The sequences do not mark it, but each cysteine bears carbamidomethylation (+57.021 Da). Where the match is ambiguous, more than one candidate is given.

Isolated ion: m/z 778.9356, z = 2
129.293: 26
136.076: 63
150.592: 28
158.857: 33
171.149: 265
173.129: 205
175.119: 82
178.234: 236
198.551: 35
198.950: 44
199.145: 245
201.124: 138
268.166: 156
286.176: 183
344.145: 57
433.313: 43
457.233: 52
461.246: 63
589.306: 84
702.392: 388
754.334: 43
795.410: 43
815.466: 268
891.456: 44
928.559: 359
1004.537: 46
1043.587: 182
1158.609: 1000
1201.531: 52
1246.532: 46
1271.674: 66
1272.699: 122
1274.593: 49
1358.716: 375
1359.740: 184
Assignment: VVSLN[+0.9840]DLILQTGQR
Probability: 99%
Chemical formula: C67H117N19O23
Calculated mass: 1555.8570 Da
Precursor error: -0.2 ppm
Bond coverage: 10 of 13
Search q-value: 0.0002
Protein: Mitochondrial intermediate peptidase (LOC113502054, A0A7E5WEV8)
Organism: Trichoplusia ni
Interpreted peaks: 171.149 = a2 | 173.129 = int(SL-CO) | 175.119 = y1 | 199.145 = b2 | 201.124 = int(SL) | 268.166 = b3-H2O | 286.176 = b3 | 344.145 = int(LN[+0.9840]D) | 461.246 = y4 | 589.306 = y5 | 702.392 = y6 | 815.466 = y7 | 928.559 = y8 | 1043.587 = y9 | 1158.609 = y10 | 1358.716 = y12

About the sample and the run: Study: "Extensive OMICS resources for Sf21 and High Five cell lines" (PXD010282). Species in the dataset: Spodoptera frugiperda and Trichoplusia ni. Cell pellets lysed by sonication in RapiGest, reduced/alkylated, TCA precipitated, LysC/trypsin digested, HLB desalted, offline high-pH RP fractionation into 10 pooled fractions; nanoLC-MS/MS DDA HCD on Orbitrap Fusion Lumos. Experimental condition: strain: High Five; material: cells; extract: tryptic peptides, high pH reversed-phase prefractionated; method: MaxQuant Andromeda peak list, HCD FTMS. Proteins were proteolysed with trypsin. Multiply charged fragments may be listed at their singly charged m/z, since the data were charge-deconvoluted.